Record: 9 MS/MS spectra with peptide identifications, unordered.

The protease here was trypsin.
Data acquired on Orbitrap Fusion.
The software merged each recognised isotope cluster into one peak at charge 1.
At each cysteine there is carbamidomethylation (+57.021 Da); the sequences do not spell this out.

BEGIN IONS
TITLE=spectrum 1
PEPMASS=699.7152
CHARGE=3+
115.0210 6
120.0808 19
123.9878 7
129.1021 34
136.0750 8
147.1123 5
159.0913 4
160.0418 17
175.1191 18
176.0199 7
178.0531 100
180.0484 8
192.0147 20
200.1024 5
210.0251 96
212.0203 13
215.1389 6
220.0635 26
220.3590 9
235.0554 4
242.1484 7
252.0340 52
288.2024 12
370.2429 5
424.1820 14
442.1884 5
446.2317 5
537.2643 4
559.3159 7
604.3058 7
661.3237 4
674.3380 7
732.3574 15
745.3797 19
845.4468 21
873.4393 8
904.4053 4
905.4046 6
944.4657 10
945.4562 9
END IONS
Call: KLQLDGKLDAAAQADLAAER - fairly high, 90%
Monoisotopic mass: 2096.1226 Da
Precursor error: +0.6 ppm
Fragment ions: 175.1191 = y1 | 370.2429 = b3 | 446.2317 = y4 | 559.3159 = y5 | 674.3380 = y6 | 745.3797 = y7 | 873.4393 = y8 | 944.4657 = y9

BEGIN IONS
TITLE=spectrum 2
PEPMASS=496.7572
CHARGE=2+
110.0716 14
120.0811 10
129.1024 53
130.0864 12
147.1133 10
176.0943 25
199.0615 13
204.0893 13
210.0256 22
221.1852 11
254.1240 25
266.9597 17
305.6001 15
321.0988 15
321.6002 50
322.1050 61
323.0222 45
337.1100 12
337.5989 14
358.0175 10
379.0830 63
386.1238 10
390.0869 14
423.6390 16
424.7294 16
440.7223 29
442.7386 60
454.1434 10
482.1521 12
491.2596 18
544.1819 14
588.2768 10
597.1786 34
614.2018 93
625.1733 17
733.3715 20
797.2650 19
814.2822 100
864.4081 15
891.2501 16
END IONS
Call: KMITEAGDK - fairly high, 90%
Monoisotopic mass: 991.5008 Da
Precursor error: -1.0 ppm
Fragment ions: 129.1024 = y1-18 | 130.0864 = y1-17 | 147.1133 = y1 | 733.3715 = y7 | 864.4081 = y8

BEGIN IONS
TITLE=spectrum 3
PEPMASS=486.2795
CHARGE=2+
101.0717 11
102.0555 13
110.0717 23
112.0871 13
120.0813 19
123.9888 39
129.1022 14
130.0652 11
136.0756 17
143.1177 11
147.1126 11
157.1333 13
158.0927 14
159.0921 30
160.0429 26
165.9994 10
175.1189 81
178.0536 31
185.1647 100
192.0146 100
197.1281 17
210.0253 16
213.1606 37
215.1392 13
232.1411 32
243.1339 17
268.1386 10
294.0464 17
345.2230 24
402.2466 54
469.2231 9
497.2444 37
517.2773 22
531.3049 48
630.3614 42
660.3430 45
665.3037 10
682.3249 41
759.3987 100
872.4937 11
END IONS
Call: VLELDGGLR - high, 99%
Monoisotopic mass: 970.5447 Da
Precursor error: -0.3 ppm
Fragment ions: 102.0555 = imm. E | 112.0871 = imm. R-17 | 158.0927 = y1-17 | 175.1189 = y1 | 185.1647 = a2 | 213.1606 = b2 | 215.1392 = int(LE-28) | 243.1339 = int(LE) | 345.2230 = y3 | 402.2466 = y4 | 517.2773 = y5 | 630.3614 = y6 | 759.3987 = y7 | 872.4937 = y8

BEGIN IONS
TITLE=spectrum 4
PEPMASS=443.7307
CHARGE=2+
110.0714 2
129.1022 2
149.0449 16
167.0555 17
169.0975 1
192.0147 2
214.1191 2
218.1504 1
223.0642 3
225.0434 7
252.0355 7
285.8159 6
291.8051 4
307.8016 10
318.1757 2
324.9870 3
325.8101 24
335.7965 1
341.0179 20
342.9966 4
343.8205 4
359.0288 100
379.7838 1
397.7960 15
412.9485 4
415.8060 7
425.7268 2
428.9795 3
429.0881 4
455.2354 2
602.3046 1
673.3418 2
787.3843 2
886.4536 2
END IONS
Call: VNAFHNGK - fairly high, 90%
Monoisotopic mass: 885.4457 Da
Precursor error: +1.3 ppm
Fragment ions: 110.0714 = imm. H | 129.1022 = y1-18 | 214.1191 = b2 | 318.1757 = y3 | 455.2354 = y4 | 602.3046 = y5 | 673.3418 = y6 | 787.3843 = y7 | 886.4536 = prec

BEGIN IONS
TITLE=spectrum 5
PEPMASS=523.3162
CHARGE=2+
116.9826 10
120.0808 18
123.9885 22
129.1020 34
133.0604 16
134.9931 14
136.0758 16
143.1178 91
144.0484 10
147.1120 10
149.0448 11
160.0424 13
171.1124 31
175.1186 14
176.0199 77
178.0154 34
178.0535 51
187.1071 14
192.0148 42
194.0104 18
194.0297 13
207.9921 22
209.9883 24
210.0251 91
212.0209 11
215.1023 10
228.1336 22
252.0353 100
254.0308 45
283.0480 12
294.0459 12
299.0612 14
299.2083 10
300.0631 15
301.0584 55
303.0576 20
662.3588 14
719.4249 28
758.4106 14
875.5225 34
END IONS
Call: AVGVATSLLSK - fairly high, 90%
Monoisotopic mass: 1044.6179 Da
Precursor error: -0.1 ppm
Fragment ions: 129.1020 = y1-18 | 143.1178 = a2 | 147.1120 = y1 | 171.1124 = b2 | 228.1336 = b3 | 719.4249 = y7 | 875.5225 = y9

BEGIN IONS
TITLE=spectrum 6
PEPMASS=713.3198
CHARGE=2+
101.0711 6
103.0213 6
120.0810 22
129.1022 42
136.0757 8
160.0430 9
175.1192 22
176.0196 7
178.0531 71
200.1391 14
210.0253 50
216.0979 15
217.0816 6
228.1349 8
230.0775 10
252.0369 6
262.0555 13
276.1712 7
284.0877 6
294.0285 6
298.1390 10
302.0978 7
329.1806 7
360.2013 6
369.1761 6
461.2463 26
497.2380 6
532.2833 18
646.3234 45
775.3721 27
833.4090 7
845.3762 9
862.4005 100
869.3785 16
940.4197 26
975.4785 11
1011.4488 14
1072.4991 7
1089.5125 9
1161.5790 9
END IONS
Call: EGDLAAGMDEYVR - fairly high, 90%
Monoisotopic mass: 1424.6242 Da
Precursor error: +0.6 ppm
Fragment ions: 136.0757 = imm. Y | 175.1192 = y1 | 284.0877 = b3-18 | 302.0978 = b3 | 869.3785 = y7 | 940.4197 = y8 | 1011.4488 = y9

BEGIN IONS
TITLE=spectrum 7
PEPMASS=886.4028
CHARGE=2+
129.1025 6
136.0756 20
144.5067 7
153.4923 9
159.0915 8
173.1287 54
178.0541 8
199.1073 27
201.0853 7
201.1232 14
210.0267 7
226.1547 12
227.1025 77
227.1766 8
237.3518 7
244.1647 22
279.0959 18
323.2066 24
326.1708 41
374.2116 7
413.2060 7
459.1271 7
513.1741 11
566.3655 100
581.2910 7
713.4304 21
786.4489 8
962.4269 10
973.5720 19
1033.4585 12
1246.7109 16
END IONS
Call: YDAELFAAMEQEAQR - fairly high, 90%
Monoisotopic mass: 1770.7883 Da
Precursor error: +1.5 ppm
Fragment ions: 136.0756 = imm. Y | 279.0959 = b2 | 374.2116 = y3 | 962.4269 = y8 | 1033.4585 = y9

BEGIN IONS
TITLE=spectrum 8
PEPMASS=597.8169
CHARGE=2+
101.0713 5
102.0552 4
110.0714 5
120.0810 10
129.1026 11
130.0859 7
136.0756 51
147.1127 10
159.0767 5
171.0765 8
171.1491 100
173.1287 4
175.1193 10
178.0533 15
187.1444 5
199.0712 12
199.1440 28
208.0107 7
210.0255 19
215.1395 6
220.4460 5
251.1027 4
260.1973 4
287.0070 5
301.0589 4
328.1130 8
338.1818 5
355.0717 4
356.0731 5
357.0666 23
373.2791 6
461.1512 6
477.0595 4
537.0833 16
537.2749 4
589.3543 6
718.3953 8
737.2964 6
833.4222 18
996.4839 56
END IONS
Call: VVYDESELIK - high, 99%
Monoisotopic mass: 1193.6180 Da
Precursor error: +1.1 ppm
Fragment ions: 102.0552 = imm. E | 129.1026 = y1-18 | 130.0859 = y1-17 | 136.0756 = imm. Y | 147.1127 = y1 | 171.1491 = a2 | 199.1440 = b2 | 260.1973 = y2 | 373.2791 = y3 | 461.1512 = int(DESE) | 589.3543 = y5 | 718.3953 = y6 | 833.4222 = y7 | 996.4839 = y8

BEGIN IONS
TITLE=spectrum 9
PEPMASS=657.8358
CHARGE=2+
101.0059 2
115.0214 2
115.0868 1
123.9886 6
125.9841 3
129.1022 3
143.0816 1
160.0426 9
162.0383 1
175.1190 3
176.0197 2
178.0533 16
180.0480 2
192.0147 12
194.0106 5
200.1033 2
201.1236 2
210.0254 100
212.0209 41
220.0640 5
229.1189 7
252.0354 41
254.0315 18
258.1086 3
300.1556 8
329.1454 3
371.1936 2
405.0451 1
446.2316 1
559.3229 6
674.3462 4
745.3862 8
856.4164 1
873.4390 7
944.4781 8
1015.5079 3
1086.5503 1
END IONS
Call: LDAAAQADLAAER - high, 99%
Monoisotopic mass: 1313.6575 Da
Precursor error: -0.4 ppm
Fragment ions: 175.1190 = y1 | 201.1236 = a2 | 229.1189 = b2 | 300.1556 = b3 | 371.1936 = b4 | 446.2316 = y4 | 559.3229 = y5 | 674.3462 = y6 | 745.3862 = y7 | 856.4164 = y8-17 | 873.4390 = y8 | 944.4781 = y9 | 1015.5079 = y10 | 1086.5503 = y11